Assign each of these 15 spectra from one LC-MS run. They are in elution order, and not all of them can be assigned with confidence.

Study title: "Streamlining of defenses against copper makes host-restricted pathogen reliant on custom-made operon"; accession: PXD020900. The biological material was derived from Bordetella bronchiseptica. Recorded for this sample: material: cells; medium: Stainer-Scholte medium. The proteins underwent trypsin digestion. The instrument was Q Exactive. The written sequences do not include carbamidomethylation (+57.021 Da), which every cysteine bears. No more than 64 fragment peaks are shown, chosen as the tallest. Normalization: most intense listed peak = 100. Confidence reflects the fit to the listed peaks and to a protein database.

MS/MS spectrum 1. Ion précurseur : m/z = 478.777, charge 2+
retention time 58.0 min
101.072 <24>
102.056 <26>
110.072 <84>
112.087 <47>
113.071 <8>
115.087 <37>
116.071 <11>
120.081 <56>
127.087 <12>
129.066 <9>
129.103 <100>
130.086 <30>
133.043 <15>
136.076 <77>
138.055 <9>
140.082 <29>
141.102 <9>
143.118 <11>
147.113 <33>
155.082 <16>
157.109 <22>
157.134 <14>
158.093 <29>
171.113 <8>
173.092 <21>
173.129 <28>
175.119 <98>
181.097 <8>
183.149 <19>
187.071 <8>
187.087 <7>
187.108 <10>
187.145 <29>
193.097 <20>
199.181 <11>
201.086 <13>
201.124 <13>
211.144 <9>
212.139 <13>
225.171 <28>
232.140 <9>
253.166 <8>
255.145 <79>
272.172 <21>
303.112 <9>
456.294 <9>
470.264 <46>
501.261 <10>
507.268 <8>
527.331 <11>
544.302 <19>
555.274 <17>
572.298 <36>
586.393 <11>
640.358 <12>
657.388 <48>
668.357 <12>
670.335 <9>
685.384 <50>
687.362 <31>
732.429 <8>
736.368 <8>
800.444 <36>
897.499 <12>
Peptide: RLCAALPR (99%)
Peak annotations: 175.119 (y1), 255.145 (y2-NH3), 685.384 (b6), 657.388 (a6), 112.087 (imm. R-NH3), 470.264 (prec-NH3 2+), 572.298 (b5), 800.444 (y7), 687.362 (y6), 158.093 (y1-NH3), 157.109 (y1-H2O), 272.172 (y2), 544.302 (a5), 555.274 (b5-NH3), 133.043 (imm. C(cam)), 668.357 (b6-NH3), 527.331 (y5), 501.261 (b4), 456.294 (y4), 303.112 (internal-CAA), 670.335 (y6-NH3), 253.166 (b2-NH3)

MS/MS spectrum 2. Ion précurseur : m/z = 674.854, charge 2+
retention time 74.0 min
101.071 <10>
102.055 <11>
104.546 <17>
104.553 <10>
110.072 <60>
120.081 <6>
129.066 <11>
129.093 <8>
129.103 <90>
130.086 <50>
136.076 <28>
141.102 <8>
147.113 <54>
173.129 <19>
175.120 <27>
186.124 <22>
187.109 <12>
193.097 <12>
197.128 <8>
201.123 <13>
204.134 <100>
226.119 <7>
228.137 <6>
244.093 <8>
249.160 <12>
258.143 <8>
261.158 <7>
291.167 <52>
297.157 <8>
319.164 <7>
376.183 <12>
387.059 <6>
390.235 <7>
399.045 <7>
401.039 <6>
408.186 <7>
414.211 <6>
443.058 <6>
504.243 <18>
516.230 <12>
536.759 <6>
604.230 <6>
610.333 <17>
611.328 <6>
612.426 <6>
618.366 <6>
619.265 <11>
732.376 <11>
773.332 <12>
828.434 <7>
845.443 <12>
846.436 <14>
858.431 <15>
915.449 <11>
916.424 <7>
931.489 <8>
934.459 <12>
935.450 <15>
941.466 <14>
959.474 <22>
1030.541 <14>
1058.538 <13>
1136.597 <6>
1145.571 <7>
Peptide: SLSRDDLATVSGK (99%)
Peak annotations: 204.134 (y2), 129.103 (y1-H2O), 147.113 (y1), 291.167 (y3), 130.086 (y1-NH3), 186.124 (y2-H2O), 959.474 (b9), 173.129 (a2), 858.431 (b8), 941.466 (b9-H2O), 1058.538 (b10), 201.123 (b2), 187.109 (y2-NH3), 931.489 (a9), 390.235 (y4), 1145.571 (b11)

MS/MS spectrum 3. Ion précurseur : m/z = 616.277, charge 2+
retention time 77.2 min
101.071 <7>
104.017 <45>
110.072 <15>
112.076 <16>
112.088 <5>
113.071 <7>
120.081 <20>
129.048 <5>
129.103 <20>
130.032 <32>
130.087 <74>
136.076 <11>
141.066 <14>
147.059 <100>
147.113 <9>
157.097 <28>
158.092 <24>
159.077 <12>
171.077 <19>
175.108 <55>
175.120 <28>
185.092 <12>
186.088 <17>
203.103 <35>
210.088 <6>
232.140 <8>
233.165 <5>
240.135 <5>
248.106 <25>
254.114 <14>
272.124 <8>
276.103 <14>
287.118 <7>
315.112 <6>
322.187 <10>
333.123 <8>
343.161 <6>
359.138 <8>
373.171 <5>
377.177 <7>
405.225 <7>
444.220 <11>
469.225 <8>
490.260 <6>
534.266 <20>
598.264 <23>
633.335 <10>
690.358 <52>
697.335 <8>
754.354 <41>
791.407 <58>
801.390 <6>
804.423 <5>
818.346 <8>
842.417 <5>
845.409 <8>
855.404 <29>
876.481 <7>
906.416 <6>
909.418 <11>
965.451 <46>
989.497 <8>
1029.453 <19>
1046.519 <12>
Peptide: GDLQDMQPDGR (90%)
Peak annotations: 175.120 (y1), 158.092 (y1-NH3), 444.220 (y4), 818.346 (y7), 232.140 (y2), 101.071 (imm. Q), 343.161 (y6-H2O 2+), 112.088 (imm. R-NH3)

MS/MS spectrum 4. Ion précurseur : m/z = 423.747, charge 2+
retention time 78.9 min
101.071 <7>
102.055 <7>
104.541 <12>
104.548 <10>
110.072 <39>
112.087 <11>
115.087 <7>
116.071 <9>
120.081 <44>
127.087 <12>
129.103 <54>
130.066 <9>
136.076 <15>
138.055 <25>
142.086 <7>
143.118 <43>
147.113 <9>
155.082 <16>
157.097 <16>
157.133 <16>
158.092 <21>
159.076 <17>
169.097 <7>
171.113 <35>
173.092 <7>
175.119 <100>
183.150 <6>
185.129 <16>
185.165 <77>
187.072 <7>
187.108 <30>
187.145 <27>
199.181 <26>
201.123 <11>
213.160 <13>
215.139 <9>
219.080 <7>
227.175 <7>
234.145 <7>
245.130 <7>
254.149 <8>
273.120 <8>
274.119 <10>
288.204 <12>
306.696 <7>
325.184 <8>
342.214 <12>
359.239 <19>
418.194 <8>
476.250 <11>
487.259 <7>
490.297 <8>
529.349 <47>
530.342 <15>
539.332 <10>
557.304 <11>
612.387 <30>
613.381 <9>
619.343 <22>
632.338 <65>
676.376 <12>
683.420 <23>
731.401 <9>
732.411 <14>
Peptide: VAM(ox)GLALR (99%)
Peak annotations: 175.119 (y1), 529.349 (y5), 143.118 (a2), 171.113 (b2), 612.387 (y6-CH4SO), 683.420 (y7-CH4SO), 158.092 (y1-NH3), 359.239 (y3), 342.214 (y3-NH3), 288.204 (y2), 676.376 (y6), 112.087 (imm. R-NH3), 254.149 (b3-CH4SO)

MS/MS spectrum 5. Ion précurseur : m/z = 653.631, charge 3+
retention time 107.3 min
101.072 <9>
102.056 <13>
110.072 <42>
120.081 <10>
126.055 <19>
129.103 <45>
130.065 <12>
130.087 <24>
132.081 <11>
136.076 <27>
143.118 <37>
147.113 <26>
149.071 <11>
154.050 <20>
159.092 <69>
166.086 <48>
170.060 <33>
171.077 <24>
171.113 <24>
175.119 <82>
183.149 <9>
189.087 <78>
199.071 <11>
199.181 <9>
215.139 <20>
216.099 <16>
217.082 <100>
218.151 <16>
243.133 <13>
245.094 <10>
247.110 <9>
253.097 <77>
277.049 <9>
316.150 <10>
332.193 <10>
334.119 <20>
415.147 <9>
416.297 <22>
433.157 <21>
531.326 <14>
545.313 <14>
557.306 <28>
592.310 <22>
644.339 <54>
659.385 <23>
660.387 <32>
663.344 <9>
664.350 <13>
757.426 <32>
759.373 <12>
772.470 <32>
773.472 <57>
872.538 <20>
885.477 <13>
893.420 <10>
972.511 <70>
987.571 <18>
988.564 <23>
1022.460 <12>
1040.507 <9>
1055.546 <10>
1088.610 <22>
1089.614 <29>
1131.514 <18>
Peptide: VM(ox)SLPM(ox)HPDLDEATQDK (60%)
Peak annotations: 129.103 (y1-H2O), 110.072 (imm. H), 147.113 (y1), 130.087 (y1-NH3), 1131.514 (y10), 102.056 (imm. E), 1022.460 (b9-H2O), 247.110 (b2), 101.072 (imm. Q)
Likely interfering peptide: SETDVLQDLKR/2 at m/z 652.35, with 175.119 (y1), 217.082 (b2), 416.297 (y3), 433.157 (b4), 531.326 (y4), 659.385 (y5), 772.470 (y6)

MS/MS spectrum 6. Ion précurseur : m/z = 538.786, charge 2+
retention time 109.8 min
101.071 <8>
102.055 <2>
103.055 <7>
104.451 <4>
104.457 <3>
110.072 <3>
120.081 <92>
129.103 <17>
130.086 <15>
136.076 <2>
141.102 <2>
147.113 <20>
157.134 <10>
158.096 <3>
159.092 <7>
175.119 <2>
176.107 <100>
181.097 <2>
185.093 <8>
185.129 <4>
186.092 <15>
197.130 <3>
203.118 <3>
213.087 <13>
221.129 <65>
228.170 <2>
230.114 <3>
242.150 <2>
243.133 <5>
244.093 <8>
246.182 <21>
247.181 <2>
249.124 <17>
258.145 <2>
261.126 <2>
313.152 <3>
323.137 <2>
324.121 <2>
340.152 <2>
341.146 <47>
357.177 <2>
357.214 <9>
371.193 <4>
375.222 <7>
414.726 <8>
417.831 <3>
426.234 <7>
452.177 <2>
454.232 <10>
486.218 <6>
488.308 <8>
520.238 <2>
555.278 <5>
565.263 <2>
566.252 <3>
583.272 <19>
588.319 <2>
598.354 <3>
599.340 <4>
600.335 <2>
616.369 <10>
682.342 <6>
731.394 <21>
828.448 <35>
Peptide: FTPDQIEVK (99%)
Peak annotations: 120.081 (imm. F), 221.129 (a2), 341.146 (internal-PDQ), 828.448 (y7), 731.394 (y6), 246.182 (y2), 147.113 (y1), 583.272 (internal-PDQIE), 129.103 (y1-H2O), 249.124 (b2), 130.086 (y1-NH3), 213.087 (internal-PD), 616.369 (y5), 454.232 (internal-PDQI), 357.214 (y3-H2O), 488.308 (y4), 185.093 (internal-PD-CO), 101.071 (imm. Q), 414.726 (y7 2+), 244.093 (internal-DQ), 375.222 (y3), 682.342 (internal-PDQIEV), 486.218 (internal-DQIE), 243.133 (internal-IE), 599.340 (y5-NH3), 371.193 (internal-QIE), 598.354 (y5-H2O), 357.177 (internal-DQI), 228.170 (y2-H2O), 102.055 (imm. E), 242.150 (internal-QI)

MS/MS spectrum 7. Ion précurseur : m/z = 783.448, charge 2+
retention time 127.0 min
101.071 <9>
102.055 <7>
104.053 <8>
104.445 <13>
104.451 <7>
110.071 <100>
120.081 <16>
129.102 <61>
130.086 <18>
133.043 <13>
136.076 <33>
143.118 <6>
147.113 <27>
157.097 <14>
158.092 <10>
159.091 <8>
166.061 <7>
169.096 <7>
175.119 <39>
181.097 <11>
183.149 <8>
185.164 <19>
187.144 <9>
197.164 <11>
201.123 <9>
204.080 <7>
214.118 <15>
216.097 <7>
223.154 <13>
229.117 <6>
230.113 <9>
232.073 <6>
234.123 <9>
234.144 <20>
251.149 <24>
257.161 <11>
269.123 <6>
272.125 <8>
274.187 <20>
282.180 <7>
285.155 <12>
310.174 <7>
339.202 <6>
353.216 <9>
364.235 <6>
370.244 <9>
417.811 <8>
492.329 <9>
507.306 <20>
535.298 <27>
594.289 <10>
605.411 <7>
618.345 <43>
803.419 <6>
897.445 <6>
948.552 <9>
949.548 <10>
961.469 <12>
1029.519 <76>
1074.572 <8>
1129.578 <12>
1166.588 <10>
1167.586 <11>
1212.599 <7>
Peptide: KIIHIDIDPSSISK (90%)
Peak annotations: 110.071 (imm. H), 129.102 (y1-H2O), 618.345 (y6), 147.113 (y1), 234.144 (y2), 130.086 (y1-NH3), 949.548 (b8 M+1), 492.329 (b4), 948.552 (b8), 272.125 (internal-PSS), 1074.572 (y10), 605.411 (b5), 364.235 (internal-IIH)
Likely interfering peptide: GVGALHPESLAEEVR/2 at m/z 782.41, with 157.097 (b2), 175.119 (y1), 214.118 (b3), 274.187 (y2), 285.155 (b4), 535.298 (b6), 803.419 (y7), 1029.519 (y9)

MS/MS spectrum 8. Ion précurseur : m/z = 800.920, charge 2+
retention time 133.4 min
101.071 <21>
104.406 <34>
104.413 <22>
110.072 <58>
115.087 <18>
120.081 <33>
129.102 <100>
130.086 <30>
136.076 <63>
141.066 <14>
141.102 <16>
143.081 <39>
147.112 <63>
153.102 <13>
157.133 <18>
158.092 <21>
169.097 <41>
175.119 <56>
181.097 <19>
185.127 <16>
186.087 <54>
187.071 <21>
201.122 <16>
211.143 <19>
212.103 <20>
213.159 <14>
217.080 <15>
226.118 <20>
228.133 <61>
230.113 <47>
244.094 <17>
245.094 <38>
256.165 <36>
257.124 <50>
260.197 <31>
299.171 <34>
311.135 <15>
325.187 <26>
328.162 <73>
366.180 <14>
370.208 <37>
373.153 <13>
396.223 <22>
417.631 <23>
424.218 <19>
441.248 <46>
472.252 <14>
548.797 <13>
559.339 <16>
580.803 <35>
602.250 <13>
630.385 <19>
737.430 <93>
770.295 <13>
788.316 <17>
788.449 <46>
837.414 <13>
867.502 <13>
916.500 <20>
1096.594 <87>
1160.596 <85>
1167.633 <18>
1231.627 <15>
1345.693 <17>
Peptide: AAINAPM(ox)QGTAADLIK (99%)
Peak annotations: 129.102 (y1-H2O), 1096.594 (y11-CH4SO), 1160.596 (y11), 147.112 (y1), 230.113 (internal-GTA), 788.449 (y8), 441.248 (b5), 143.081 (b2), 370.208 (b4), 256.165 (b3), 580.803 (y11 2+), 299.171 (internal-AIN), 260.197 (y2), 130.086 (y1-NH3), 396.223 (internal-INAP), 101.071 (imm. Q), 212.103 (internal-GTA-H2O), 916.500 (y9), 630.385 (y6), 424.218 (b5-NH3), 115.087 (a2), 1167.633 (y12-CH4SO), 1345.693 (y13), 559.339 (y5), 1231.627 (y12), 373.153 (internal-PM(ox)Q)

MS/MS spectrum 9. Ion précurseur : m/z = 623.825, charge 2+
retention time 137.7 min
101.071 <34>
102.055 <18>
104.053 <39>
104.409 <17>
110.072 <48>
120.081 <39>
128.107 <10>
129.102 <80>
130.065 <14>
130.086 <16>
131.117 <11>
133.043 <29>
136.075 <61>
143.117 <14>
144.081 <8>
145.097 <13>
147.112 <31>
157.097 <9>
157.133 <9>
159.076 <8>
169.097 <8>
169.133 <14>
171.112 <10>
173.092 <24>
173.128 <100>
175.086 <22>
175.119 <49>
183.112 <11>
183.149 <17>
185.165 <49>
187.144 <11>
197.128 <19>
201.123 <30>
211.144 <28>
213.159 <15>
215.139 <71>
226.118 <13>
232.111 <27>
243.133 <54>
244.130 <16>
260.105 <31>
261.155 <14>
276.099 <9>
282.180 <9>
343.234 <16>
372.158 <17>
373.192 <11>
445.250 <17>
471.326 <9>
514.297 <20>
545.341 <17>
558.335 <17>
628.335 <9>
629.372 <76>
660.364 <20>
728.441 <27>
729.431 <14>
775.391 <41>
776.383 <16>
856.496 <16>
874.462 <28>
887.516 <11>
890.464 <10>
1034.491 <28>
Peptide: VLCVDDSALVR (99%)
Peak annotations: 175.119 (y1), 185.165 (a2), 775.391 (y7), 133.043 (imm. C(cam)), 1034.491 (y9), 874.462 (y8), 660.364 (y6), 545.341 (y5), 213.159 (b2), 373.192 (b3)

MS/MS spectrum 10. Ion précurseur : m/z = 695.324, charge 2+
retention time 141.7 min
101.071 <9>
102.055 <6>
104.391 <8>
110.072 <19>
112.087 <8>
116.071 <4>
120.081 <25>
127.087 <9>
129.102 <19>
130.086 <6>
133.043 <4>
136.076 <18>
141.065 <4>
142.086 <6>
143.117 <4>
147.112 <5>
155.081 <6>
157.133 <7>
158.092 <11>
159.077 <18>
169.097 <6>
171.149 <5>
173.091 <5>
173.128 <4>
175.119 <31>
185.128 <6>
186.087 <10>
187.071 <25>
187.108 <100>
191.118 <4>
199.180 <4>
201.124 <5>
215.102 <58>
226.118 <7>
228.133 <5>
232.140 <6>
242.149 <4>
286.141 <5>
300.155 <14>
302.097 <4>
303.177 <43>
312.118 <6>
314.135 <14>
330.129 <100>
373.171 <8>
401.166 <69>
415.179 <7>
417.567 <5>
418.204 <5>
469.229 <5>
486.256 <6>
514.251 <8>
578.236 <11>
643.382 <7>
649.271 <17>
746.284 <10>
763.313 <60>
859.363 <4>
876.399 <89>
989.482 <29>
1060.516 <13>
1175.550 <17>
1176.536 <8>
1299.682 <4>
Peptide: DVDAIINACDAGR (99%)
Peak annotations: 330.129 (b3), 187.108 (a2), 876.399 (y8), 401.166 (b4), 763.313 (y7), 215.102 (b2), 303.177 (y3), 175.119 (y1), 989.482 (y9), 187.071 (internal-DA), 159.077 (internal-DA-CO), 649.271 (y6), 1175.550 (y11), 300.155 (internal-DAI), 1060.516 (y10), 578.236 (y5), 158.092 (y1-NH3), 186.087 (internal-NA), 746.284 (y7-NH3), 514.251 (b5), 373.171 (a4), 112.087 (imm. R-NH3), 157.133 (internal-AI-CO), 232.140 (y2), 185.128 (internal-AI), 486.256 (a5), 312.118 (b3-H2O), 286.141 (internal-VDA), 418.204 (y4), 228.133 (internal-IN), 133.043 (imm. C(cam)), 859.363 (y8-NH3)

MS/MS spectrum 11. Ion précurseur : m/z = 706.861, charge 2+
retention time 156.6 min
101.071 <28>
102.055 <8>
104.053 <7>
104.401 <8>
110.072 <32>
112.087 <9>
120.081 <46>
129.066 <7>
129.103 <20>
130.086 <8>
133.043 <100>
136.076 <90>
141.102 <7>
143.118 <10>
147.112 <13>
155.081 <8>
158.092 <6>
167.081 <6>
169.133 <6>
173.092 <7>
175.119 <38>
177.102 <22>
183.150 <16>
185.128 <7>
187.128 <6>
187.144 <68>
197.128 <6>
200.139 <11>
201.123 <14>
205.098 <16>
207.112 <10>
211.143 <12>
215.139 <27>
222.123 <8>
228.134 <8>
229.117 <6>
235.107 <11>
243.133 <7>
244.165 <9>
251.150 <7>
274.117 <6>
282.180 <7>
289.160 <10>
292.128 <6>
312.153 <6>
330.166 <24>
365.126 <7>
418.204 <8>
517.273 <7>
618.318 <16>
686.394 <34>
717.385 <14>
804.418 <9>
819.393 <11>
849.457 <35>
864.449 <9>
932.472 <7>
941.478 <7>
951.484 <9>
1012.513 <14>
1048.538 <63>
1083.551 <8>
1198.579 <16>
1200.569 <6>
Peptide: TLDAYYGALAQAR (99%)
Peak annotations: 136.076 (imm. Y), 187.144 (a2), 175.119 (y1), 849.457 (y8), 686.394 (y7), 101.071 (imm. Q), 215.139 (b2), 330.166 (b3), 1198.579 (y11), 1012.513 (y9), 112.087 (imm. R-NH3), 1083.551 (y10), 197.128 (b2-H2O), 158.092 (y1-NH3), 292.128 (internal-YGA), 312.153 (b3-H2O)
Likely interfering peptide: GFCPSFVTVEGGR/2 at m/z 706.83, with 205.098 (b2), 289.160 (y3), 365.126 (b3), 418.204 (y4), 517.273 (y5), 618.318 (y6), 717.385 (y7), 951.484 (y9), 1048.538 (y10)

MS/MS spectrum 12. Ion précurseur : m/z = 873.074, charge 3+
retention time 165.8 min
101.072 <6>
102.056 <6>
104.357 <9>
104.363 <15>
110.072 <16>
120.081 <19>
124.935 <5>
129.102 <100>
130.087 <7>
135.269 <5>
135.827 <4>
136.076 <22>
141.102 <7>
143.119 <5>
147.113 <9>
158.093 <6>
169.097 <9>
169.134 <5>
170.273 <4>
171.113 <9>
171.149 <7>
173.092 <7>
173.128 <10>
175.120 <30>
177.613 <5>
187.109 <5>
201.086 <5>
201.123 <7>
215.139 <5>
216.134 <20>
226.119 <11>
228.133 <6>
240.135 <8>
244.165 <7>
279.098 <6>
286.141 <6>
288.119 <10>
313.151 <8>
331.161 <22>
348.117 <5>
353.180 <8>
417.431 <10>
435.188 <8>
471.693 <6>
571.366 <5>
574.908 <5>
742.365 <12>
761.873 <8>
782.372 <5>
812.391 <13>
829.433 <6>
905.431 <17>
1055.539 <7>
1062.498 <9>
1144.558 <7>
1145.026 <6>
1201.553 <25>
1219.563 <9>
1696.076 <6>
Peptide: SKDYSNIADTFRPGHADFAYWR (90%)
Peak annotations: 175.120 (y1), 1201.553 (y20 2+), 136.076 (imm. Y), 331.161 (b3), 216.134 (b2), 120.081 (imm. F), 905.431 (y15 2+), 110.072 (imm. H), 812.391 (y13 2+), 742.365 (y5), 288.119 (internal-ADT), 1219.563 (y10), 1062.498 (y18 2+), 313.151 (b3-H2O), 435.188 (internal-ADTF), 761.873 (y12 2+), 158.093 (y1-NH3)

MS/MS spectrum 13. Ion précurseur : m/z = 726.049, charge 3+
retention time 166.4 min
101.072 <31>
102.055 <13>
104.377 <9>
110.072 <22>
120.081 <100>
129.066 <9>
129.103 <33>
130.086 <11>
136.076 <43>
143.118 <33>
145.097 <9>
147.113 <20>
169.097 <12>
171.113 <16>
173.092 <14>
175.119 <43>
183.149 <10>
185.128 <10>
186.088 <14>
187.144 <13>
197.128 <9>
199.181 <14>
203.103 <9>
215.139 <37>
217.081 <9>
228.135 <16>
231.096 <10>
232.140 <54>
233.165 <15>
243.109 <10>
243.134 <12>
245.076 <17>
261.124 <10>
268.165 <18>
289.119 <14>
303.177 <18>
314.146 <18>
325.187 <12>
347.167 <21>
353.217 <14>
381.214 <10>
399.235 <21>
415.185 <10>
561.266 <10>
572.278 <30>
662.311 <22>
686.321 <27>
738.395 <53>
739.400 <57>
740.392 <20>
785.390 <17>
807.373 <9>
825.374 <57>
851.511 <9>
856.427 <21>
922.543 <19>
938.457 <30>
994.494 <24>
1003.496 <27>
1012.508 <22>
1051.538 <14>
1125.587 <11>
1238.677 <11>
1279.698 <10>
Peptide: TESARPTPATILLYTEEQR (99%)
Peak annotations: 825.374 (y6), 136.076 (imm. Y), 175.119 (y1), 101.072 (imm. Q), 938.457 (y7), 994.494 (b10-H2O), 662.311 (y5), 1012.508 (b10), 303.177 (y2), 1051.538 (y8), 102.055 (imm. E), 1125.587 (b11), 1238.677 (b12), 231.096 (b2), 561.266 (y4), 203.103 (a2), 807.373 (y6-H2O)

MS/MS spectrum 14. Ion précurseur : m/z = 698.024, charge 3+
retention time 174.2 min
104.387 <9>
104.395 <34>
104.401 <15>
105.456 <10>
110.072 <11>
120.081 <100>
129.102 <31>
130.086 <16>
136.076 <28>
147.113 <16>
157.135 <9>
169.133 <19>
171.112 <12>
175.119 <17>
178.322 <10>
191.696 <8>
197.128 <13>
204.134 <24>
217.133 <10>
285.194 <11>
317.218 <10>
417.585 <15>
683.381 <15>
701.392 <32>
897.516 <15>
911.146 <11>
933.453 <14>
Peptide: KGVPFATPVFDGATEEEIGK (90%)
Peak annotations: 120.081 (imm. F), 701.392 (b7), 129.102 (y1-H2O), 204.134 (y2), 169.133 (internal-VP-CO), 130.086 (y1-NH3), 147.113 (y1), 897.516 (b9), 683.381 (b7-H2O), 933.453 (y9), 197.128 (internal-VP), 171.112 (internal-IG), 285.194 (b3), 317.218 (y3)

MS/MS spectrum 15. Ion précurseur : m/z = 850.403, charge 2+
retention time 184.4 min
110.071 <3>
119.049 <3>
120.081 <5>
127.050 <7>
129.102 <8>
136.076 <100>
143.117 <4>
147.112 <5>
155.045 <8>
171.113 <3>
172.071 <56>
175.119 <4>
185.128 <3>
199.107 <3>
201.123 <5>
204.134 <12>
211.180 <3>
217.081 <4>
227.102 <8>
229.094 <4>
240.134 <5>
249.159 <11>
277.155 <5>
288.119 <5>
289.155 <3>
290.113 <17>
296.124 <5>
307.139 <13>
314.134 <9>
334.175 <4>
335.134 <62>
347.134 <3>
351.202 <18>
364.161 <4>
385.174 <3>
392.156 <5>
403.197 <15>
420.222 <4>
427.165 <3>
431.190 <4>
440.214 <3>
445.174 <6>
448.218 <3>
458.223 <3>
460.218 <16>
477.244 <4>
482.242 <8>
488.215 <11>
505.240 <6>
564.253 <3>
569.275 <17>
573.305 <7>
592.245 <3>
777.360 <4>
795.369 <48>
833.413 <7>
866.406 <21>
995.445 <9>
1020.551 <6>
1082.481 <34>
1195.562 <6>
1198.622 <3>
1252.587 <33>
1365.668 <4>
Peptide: GNYIGISEAPESMFGK (99%)
Peak annotations: 136.076 (imm. Y), 335.134 (b3), 172.071 (b2), 795.369 (y7), 1082.481 (y10), 1252.587 (y12), 866.406 (y8), 351.202 (y3), 569.275 (y5), 307.139 (a3), 204.134 (y2), 488.215 (b5-NH3), 249.159 (internal-YI-CO), 314.134 (internal-PES), 995.445 (y9), 482.242 (y4), 129.102 (y1-H2O), 155.045 (b2-NH3), 227.102 (internal-PE), 1195.562 (y11), 505.240 (b5), 445.174 (internal-PESM), 147.112 (y1), 288.119 (internal-SEA), 277.155 (internal-YI), 201.123 (internal-IS), 120.081 (imm. F), 296.124 (internal-PES-H2O), 1365.668 (y13), 143.117 (internal-IG-CO), 431.190 (b4-NH3), 334.175 (y3-NH3), 777.360 (y7-H2O), 217.081 (internal-SE), 477.244 (a5), 420.222 (a4), 592.245 (internal-PESMF), 171.113 (internal-IG), 199.107 (internal-PE-CO), 448.218 (b4)